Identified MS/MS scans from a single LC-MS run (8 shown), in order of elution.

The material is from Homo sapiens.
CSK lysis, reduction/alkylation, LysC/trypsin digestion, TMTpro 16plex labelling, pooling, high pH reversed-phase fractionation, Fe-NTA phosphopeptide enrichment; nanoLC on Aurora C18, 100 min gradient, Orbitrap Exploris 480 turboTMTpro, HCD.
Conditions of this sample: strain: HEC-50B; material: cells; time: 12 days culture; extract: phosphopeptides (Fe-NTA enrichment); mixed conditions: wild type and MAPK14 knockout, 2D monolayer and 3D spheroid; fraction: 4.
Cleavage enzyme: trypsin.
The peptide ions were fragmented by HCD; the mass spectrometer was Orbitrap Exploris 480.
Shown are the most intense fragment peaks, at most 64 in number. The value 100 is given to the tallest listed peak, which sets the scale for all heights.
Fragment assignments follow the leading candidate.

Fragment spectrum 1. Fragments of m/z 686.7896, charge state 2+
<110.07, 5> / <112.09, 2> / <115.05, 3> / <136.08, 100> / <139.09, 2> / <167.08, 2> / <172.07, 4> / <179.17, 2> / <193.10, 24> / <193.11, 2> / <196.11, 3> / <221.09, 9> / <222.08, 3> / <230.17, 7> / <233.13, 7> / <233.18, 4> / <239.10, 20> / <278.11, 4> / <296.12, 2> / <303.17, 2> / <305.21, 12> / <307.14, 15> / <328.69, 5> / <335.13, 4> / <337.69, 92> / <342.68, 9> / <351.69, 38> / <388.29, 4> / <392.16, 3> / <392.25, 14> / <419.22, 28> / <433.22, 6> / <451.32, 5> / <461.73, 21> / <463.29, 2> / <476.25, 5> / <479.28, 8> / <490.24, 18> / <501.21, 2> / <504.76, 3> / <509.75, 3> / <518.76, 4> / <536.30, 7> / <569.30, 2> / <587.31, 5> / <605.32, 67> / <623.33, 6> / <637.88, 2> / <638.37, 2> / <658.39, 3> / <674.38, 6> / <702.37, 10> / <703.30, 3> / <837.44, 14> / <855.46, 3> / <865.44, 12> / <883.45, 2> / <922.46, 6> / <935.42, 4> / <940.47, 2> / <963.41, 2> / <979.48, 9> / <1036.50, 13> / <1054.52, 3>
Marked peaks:
136.08: Imm-Y
605.32: b4-H3PO4
239.10: y2
392.25: b1
1036.50: b9-H3PO4
865.44: b6-H3PO4
305.21: intact tag
702.37: b5-H3PO4
221.09: y2-H2O
979.48: b8-H3PO4
479.28: b2
536.30: b3
922.46: b7-H3PO4
172.07: internal GGG
278.11: y3-H2O
335.13: y4-H2O
935.42: a6
703.30: b4
963.41: b6
296.12: y3
Putative peptide: [+304.2071]-SSGS[+79.9663]PYGGGYG - firm, 99%
PTMs: a TMTpro tag on the N-terminus and phosphorylation on S4
Precursor mass error: -1.6 ppm
Source protein: Heterogeneous nuclear ribonucleoprotein A3 (HNRNPA3, P51991)
Residues: 355-365
Organism: Homo sapiens
Measured neutral mass: 1371.565 Da
Order not fixed by the main ion series: P5-Y6, Y10-G11

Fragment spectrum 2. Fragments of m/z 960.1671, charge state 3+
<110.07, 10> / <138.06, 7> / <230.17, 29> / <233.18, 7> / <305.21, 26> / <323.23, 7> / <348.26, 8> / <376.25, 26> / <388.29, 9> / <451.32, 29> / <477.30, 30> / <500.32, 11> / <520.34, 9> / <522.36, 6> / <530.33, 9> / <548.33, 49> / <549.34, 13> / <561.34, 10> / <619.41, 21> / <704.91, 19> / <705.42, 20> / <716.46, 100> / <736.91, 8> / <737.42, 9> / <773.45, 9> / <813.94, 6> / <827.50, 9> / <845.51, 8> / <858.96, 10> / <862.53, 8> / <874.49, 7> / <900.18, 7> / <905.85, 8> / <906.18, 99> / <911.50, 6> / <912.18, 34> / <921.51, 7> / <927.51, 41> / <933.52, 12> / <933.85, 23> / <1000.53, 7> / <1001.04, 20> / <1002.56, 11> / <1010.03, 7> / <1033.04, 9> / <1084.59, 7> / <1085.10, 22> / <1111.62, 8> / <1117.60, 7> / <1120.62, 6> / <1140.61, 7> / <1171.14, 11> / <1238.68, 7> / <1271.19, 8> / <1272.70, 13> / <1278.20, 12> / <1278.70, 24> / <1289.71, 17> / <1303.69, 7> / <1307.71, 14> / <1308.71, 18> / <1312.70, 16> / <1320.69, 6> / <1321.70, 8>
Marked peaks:
716.46: y4
548.33: b3
477.30: b2
451.32: y1
376.25: b1
305.21: intact tag
619.41: y3
705.42: y10-CH4SO^2 isotope
704.91: y10-CH4SO^2
1308.71: b10-H3PO4 isotope
1307.71: b10-H3PO4
1002.56: b7
110.07: Imm-H
530.33: b3-H2O
827.50: y5-H2O
520.34: a3
773.45: b5
737.42: y10^2 isotope
736.91: y10^2
845.51: y5
348.26: a1
874.49: b6
1238.68: b9
522.36: y2
Putative peptide: [+304.2071]-ATAPQTQHVS[+79.9663]PM[+15.9949]RQVEPPAK[+304.2071] via the M+1 peak - good, 85%; or [+304.2071]-ATAPQTQHVS[+79.9663]PM[+15.9949]RQ[+0.9840]VEPPAK[+304.2071] - speculative, 15%
A deamidated peptide is hard to tell from a heavier isotope of the unmodified one.
PTMs: a TMTpro tag on the N-terminus, phosphorylation on S10, oxidation on M12 and a TMTpro tag on K20
Source protein: Elongation factor 1-delta (EEF1D, P29692)
Residues: 124-143
Organism: Homo sapiens
Measured neutral mass: 2877.479 Da (M+1 peak)
Order not fixed by the main ion series: P4-Q5, H8-V9, P11-V15

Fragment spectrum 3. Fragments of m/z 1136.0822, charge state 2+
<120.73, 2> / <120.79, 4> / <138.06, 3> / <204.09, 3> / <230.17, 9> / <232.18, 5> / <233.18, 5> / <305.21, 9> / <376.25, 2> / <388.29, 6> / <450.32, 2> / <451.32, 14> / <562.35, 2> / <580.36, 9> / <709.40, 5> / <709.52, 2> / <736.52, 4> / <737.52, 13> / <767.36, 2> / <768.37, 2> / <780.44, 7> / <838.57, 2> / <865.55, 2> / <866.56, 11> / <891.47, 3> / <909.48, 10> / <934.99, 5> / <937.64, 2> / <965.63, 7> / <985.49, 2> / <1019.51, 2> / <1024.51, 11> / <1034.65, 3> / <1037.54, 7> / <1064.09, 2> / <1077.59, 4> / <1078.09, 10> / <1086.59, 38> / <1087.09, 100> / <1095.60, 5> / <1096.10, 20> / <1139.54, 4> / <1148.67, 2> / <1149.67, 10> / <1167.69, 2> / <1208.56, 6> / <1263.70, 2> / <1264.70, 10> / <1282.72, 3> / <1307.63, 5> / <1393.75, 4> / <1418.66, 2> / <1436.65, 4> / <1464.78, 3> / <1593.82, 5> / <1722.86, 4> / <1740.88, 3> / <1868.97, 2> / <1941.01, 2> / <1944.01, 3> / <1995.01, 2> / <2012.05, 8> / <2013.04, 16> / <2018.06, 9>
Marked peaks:
1087.09: precursor-H3PO4^2
451.32: y1
737.52: b1
866.56: b2
1024.51: y6
1264.70: b6-H3PO4
909.48: y5
1149.67: b5-H3PO4
305.21: intact tag
580.36: y2
780.44: y4
965.63: b3
1208.56: y8-H3PO4
1593.82: b9-H3PO4
1307.63: y9-H3PO4
709.40: y3
1722.86: b10-H3PO4
1393.75: b7-H3PO4
1139.54: y7
1034.65: b4-H3PO4
1464.78: b8-H3PO4
891.47: y5-H2O
838.57: a2
937.64: a3
709.52: a1
562.35: y2-H2O
Putative peptide: [+304.2071]-K[+304.2071]EVS[+79.9663]DDEAEEK[+304.2071] - firm, 99%
PTMs: a TMTpro tag on the N-terminus, a TMTpro tag on K1, phosphorylation on S4 and a TMTpro tag on K11
Precursor mass error: -0.1 ppm
Source protein: Heat shock protein HSP 90-alpha (HSP90AA1, P07900)
Residues: 228-238
Organism: Homo sapiens
Measured neutral mass: 2270.150 Da
Order not fixed by the main ion series: none

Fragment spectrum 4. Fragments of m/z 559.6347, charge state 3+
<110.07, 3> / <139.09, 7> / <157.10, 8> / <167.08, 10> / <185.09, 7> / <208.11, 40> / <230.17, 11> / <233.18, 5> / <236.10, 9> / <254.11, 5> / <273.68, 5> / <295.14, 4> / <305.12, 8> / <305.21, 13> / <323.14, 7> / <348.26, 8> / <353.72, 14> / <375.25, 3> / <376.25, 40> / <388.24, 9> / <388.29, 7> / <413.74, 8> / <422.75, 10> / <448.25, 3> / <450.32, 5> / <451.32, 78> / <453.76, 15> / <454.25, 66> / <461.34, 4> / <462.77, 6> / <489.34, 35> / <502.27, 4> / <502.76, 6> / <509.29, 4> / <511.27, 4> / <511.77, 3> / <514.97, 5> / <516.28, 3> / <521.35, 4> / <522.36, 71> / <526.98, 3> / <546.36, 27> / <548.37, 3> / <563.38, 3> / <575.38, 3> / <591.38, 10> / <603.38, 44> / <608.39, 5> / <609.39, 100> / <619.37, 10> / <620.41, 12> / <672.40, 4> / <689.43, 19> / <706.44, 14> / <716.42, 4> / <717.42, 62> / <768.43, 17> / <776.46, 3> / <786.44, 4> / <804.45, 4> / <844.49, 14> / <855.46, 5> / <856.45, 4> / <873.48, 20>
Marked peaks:
609.39: y3
451.32: y1
522.36: y2
717.42: b5
603.38: b4
376.25: b1
489.34: b2
546.36: b3
873.48: b7-H3PO4
689.43: a5
706.44: y4
353.72: y4^2
305.21: intact tag
591.38: y3-H2O
167.08: internal PS-H2O
388.24: y5-H3PO4^2
348.26: a1
157.10: internal PS-CO
185.09: internal PS
804.45: b6
461.34: a2
786.44: b6-H2O
575.38: a4
776.46: a6
526.98: precursor-H3PO4^3
Putative peptide: [+304.2071]-ALGGNSS[+79.9663]PSAK[+304.2071] - firm, 99%
PTMs: a TMTpro tag on the N-terminus, phosphorylation on S7 and a TMTpro tag on K11
Precursor mass error: +1.9 ppm
Source protein: Large ribosomal subunit protein P2 (RPLP2, P05387)
Residues: 11-21
Organism: Homo sapiens
Measured neutral mass: 1675.882 Da
Order not fixed by the main ion series: none

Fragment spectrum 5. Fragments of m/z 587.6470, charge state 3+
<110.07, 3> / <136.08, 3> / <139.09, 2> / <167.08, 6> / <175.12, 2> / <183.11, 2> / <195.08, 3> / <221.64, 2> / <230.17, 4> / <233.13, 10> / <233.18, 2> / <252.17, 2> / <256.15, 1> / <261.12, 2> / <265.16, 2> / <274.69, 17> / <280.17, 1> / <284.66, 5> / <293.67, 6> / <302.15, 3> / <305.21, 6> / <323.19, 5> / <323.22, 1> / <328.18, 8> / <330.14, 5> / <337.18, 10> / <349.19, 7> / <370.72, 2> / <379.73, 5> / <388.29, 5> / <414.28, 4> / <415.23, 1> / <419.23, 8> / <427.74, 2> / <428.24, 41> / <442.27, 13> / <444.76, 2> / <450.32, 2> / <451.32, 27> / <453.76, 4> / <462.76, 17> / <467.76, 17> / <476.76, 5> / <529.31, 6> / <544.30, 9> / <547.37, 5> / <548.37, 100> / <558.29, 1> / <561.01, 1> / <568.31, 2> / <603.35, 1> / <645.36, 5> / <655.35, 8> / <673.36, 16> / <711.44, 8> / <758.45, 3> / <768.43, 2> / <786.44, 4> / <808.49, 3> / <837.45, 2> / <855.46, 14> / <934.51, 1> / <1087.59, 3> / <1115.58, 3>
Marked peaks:
548.37: y2
428.24: b6-H3PO4^2
451.32: y1
274.69: y2^2
673.36: b4
855.46: b6-H3PO4
442.27: b1
337.18: b4^2
233.13: internal PY-CO
711.44: y3
655.35: b4-H2O
328.18: b4-H2O^2
305.21: intact tag
293.67: b3^2
529.31: b2
645.36: a4
476.76: b7-H3PO4^2
284.66: b3-H2O^2
414.28: a1
786.44: b5
136.08: Imm-Y
808.49: y4
110.07: Imm-H
758.45: a5
1115.58: b8-H3PO4
221.64: b1^2
265.16: b2^2
568.31: b3-H2O
768.43: b5-H2O
261.12: internal PY
558.29: b8-H3PO4^2
256.15: b2-H2O^2
Putative peptide: [+304.2071]-HSGSIS[+79.9663]PYPK[+304.2071] - firm, 99%
PTMs: a TMTpro tag on the N-terminus, phosphorylation on S6 and a TMTpro tag on K10
Precursor mass error: +2.1 ppm
Source protein: Serine/arginine repetitive matrix protein 2 (SRRM2, Q9UQ35)
Residues: 989-998
Organism: Homo sapiens
Measured neutral mass: 1759.919 Da
Order not fixed by the main ion series: none

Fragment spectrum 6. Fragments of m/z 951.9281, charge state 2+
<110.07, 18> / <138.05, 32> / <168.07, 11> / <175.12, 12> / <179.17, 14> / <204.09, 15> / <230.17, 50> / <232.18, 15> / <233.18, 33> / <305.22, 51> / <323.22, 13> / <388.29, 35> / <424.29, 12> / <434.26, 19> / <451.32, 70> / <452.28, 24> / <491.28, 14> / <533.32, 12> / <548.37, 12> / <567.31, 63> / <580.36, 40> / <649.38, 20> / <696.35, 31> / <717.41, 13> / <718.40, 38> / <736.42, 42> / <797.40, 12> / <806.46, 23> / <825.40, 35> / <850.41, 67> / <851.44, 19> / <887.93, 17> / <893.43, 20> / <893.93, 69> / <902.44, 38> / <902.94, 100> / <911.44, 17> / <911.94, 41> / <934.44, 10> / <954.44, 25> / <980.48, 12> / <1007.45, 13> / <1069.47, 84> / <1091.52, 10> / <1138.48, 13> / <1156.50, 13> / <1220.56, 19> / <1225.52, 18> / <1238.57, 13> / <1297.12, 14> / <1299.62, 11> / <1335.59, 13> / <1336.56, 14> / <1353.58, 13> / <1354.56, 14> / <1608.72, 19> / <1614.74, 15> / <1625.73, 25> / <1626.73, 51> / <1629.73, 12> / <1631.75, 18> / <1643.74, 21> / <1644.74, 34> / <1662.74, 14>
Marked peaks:
902.94: precursor-H3PO4^2
1069.47: b6
451.32: y1
567.31: b2
305.22: intact tag
736.42: y4-H3PO4
580.36: y2
825.40: b4
696.35: b3
954.44: b5
452.28: b1
649.38: y3-H3PO4
851.44: y5-H3PO4
1225.52: b8-H3PO4
1354.56: b9-H3PO4
1336.56: y8
1138.48: b7-H2O
1156.50: b7
1238.57: y8-H3PO4
424.29: a1
797.40: a4
980.48: y6-H3PO4
Putative peptide: [+304.2071]-FDEEEDSS[+79.9663]EK[+304.2071] - firm, 98%
PTMs: a TMTpro tag on the N-terminus, phosphorylation on S8 and a TMTpro tag on K10
Precursor mass error: -0.6 ppm
Source protein: 17S U2 SnRNP complex component HTATSF1 (HTATSF1, O43719)
Residues: 707-716
Organism: Homo sapiens
Measured neutral mass: 1901.842 Da
Order not fixed by the main ion series: none

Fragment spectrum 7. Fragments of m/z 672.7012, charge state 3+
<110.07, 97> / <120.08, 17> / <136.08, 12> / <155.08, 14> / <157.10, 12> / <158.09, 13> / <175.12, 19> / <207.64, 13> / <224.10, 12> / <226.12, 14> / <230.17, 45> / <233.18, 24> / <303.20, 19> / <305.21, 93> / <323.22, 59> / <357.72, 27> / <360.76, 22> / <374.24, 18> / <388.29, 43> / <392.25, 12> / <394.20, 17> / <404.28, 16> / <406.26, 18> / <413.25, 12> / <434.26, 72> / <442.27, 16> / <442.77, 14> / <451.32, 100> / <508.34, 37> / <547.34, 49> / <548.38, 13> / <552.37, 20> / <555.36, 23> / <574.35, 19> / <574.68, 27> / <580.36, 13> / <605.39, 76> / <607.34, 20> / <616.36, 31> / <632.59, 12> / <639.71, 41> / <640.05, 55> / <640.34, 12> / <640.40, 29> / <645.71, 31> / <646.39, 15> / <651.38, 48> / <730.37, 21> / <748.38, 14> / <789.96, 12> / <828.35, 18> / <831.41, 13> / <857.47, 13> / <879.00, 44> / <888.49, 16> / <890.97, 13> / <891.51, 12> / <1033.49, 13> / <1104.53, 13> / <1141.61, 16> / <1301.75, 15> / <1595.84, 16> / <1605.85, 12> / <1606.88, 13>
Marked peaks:
451.32: y1
305.21: intact tag
434.26: b1
547.34: b2
651.38: y10^2
639.71: precursor-H3PO4^3
616.36: b3-H3PO4
360.76: y3^2
574.35: y8^2
406.26: a1
1301.75: y10
857.47: b6-H3PO4
Putative peptide: [+304.2071]-EIS[+79.9663]PGSGPGEIRK[+304.2071] via the M+1 peak - firm, 99%
PTMs: a TMTpro tag on the N-terminus, phosphorylation on S3 and a TMTpro tag on K13
Source protein: Band 4.1-like protein 2 (EPB41L2, O43491)
Residues: 713-725
Organism: Homo sapiens
Measured neutral mass: 2015.082 Da (M+1 peak)
Order not fixed by the main ion series: P4-G5, S6-E10, I11-R12

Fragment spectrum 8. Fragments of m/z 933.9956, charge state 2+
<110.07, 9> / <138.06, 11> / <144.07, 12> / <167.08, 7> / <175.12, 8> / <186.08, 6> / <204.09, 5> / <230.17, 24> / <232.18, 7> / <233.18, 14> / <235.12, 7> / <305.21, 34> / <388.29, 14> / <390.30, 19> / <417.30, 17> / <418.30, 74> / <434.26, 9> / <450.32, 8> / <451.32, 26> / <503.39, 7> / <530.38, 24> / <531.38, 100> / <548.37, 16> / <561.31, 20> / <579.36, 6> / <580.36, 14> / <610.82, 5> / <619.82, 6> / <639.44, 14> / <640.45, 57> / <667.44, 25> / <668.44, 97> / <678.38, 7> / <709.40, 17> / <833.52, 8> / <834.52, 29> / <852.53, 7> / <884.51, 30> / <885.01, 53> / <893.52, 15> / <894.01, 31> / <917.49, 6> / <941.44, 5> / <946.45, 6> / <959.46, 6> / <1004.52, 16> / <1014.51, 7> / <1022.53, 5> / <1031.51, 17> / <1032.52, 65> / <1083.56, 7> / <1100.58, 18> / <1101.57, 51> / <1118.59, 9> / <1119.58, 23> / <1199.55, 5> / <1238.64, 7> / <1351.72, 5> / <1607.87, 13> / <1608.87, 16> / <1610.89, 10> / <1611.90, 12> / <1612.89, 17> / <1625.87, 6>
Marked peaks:
531.38: b2
668.44: b3
418.30: b1
640.45: a3
885.01: precursor-H3PO4^2
1101.57: y7-H3PO4
305.21: intact tag
834.52: b5-H3PO4
451.32: y1
390.30: a1
709.40: y3
1004.52: y6-H3PO4
580.36: y2
110.07: Imm-H
235.12: internal HP
1238.64: y8-H3PO4
503.39: a2
917.49: y5-H2O
619.82: y8-H3PO4^2
1351.72: y9-H3PO4
1199.55: y7
Putative peptide: [+304.2071]-LLHPS[+79.9663]PEEEK[+304.2071] - firm, 99%
PTMs: a TMTpro tag on the N-terminus, phosphorylation on S5 and a TMTpro tag on K10
Precursor mass error: -1.0 ppm
Source protein: Small ribosomal subunit protein eS27 (RPS27, P42677)
Residues: 7-16
Organism: Homo sapiens
Measured neutral mass: 1865.977 Da
Order not fixed by the main ion series: P4-E7